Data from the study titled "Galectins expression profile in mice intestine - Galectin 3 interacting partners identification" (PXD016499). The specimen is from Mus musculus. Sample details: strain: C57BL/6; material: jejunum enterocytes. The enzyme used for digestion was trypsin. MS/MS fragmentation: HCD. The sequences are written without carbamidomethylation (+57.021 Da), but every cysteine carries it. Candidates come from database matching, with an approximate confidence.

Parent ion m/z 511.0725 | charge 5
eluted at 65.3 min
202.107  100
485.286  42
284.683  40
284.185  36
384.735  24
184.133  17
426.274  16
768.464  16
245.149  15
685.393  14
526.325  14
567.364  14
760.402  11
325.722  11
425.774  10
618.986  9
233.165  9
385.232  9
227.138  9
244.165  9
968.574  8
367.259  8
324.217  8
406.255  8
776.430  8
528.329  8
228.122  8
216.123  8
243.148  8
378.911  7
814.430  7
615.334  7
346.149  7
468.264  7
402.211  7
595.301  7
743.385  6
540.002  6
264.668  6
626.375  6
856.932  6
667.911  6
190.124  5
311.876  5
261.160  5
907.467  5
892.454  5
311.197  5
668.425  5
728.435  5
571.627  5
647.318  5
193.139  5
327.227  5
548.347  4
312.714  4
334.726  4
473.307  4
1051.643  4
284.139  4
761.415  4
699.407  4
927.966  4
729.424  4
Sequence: KIPWTAAASELREHFAQFGHVR, probability 90%
Modified residues: none | Chemical formula: C117H175N35O30 | Precursor mass error: +0.7 ppm | Bonds covered: 8 of 21 | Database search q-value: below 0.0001 | Protein match: SRA stem-loop-interacting RNA-binding protein, mitochondrial (Slirp, Q9D8T7) | Protein positions: 25-46 | Organism: Mus musculus | Order not fixed by the main ion series: K1-T5, S9-F15, G19-R22
Matched peaks:
ion	m/z
y4	468.264
y14^3	571.627
y15^3	595.301
y5	615.334
y16^3	618.986
b5	626.375
y6	743.385
y7	814.430
y14^2	856.932
y15^2	892.454
y16^2	927.966